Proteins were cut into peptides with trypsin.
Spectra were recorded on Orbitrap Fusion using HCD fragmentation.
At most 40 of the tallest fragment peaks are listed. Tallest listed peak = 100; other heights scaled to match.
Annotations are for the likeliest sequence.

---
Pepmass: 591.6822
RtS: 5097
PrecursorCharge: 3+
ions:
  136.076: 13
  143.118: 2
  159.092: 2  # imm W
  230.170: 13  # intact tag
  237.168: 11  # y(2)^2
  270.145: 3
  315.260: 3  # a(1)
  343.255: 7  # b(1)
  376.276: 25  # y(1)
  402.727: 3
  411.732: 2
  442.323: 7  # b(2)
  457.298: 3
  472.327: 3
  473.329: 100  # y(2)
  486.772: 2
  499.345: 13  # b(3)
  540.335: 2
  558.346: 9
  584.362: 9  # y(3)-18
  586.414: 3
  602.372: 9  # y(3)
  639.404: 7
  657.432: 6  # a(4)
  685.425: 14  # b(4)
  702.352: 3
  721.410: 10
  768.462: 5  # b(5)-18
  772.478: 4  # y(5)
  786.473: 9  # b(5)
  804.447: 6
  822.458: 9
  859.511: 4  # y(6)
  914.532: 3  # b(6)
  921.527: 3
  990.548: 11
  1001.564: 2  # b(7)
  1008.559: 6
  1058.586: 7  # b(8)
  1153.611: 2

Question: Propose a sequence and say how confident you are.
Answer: (tmt)-IVGWTQSGIEPK(tmt), 99%

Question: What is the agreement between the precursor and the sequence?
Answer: +0.5 ppm, based on a calculated m/z of 591.6819.

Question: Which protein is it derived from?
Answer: FI23938p1 (CG9149-RA, T1W0I3), residues 308 to 319 (other genes whose proteins hold it: 1).